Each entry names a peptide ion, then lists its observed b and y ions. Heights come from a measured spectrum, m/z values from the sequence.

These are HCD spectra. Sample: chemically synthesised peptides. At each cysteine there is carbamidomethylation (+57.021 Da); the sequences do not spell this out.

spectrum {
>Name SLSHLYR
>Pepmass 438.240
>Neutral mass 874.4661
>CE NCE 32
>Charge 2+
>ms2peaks
675.357;1.000 <y5> / 338.182;0.910 <y2>
451.266;0.560 <y3> / 294.666;0.530 <y4(2+)>
588.325;0.310 <y4> / 201.123;0.260 <b2>
175.119;0.200 <y1> / 394.724;0.080 <y6(2+)>
425.214;0.040 <b4> / 288.155;0.020 <b3>
538.298;0.020 <b5> / 788.441;0.020 <y6>
}

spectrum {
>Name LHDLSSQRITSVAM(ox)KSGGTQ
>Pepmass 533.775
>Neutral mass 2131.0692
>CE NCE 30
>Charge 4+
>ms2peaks
251.150;1.000 <b2> / 147.076;0.948 <y1>
619.828;0.825 <b11(2+)> / 704.881;0.361 <b13(2+)>
669.362;0.320 <b12(2+)> / 366.177;0.289 <b3>
577.294;0.258 <y6> / 576.312;0.237 <b10(2+)>
525.788;0.217 <b9(2+)> / 724.329;0.217 <y7>
778.398;0.186 <b14(2+)> / 795.367;0.186 <y8>
398.187;0.134 <y8(2+)> / 469.246;0.134 <b8(2+)>
662.674;0.134 <b19(3+)> / 248.124;0.103 <y2>
653.325;0.093 <b6> / 479.261;0.082 <b4>
598.303;0.082 <y12(2+)> / 827.415;0.082 <y16(2+)>
609.984;0.072 <b17(3+)> / 628.991;0.072 <b18(3+)>
449.199;0.052 <y5> / 362.668;0.041 <y7(2+)>
566.293;0.031 <b5>
}

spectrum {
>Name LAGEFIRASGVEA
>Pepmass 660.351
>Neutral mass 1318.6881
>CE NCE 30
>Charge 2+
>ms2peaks
1135.574;1.000 <y11> / 1101.605;0.836 <b11>
185.128;0.791 <b2> / 949.510;0.612 <y9>
1002.537;0.448 <b10> / 689.358;0.358 <y7>
802.442;0.343 <y8> / 242.150;0.328 <b3>
1206.611;0.299 <y12> / 219.098;0.254 <y2>
371.193;0.209 <b4> / 945.515;0.179 <b9>
1078.553;0.134 <y10> / 787.446;0.119 <b7>
501.772;0.090 <b10(2+)> / 518.261;0.090 <b5>
858.483;0.075 <b8> / 615.828;0.060 <b12(2+)>
1230.648;0.060 <b12> / 318.166;0.045 <y3>
551.306;0.045 <b11(2+)> / 375.187;0.030 <y4>
631.345;0.030 <b6> / 345.182;0.015 <y7(2+)>
429.745;0.015 <b8(2+)>
}

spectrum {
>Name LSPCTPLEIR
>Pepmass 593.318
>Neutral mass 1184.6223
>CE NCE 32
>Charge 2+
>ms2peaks
493.260;1.000 <y8(2+)> / 627.382;0.380 <y5>
728.430;0.310 <y6> / 985.514;0.220 <y8>
888.461;0.190 <y7> / 288.203;0.110 <y2>
201.123;0.080 <b2> / 536.776;0.050 <y9(2+)>
175.119;0.040 <y1> / 314.195;0.020 <y5(2+)>
417.246;0.020 <y3> / 444.734;0.020 <y7(2+)>
530.330;0.020 <y4> / 1072.546;0.010 <y9>
}

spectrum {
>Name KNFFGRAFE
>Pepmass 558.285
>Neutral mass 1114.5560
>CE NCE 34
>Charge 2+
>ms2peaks
987.468;1.000 <y8> / 873.425;0.791 <y7>
726.357;0.567 <y6> / 579.289;0.403 <y5>
243.145;0.164 <b2> / 148.060;0.119 <y1>
390.214;0.090 <b3> / 295.129;0.075 <y2>
484.759;0.045 <b8(2+)> / 375.706;0.030 <b6(2+)>
522.267;0.030 <y4> / 537.282;0.030 <b4>
411.224;0.015 <b7(2+)>
}

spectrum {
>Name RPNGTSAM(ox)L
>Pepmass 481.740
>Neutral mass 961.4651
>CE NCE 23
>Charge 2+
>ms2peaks
684.342;1.000 <b7> / 416.193;0.930 <b8(2+)>
831.378;0.590 <b8> / 279.137;0.310 <y2>
342.675;0.280 <b7(2+)> / 132.102;0.200 <y1>
613.305;0.120 <b6> / 526.273;0.090 <b5>
254.161;0.040 <b2> / 350.174;0.040 <y3>
437.206;0.030 <y4> / 595.276;0.030 <y6>
709.319;0.020 <y7> / 368.204;0.010 <b3>
}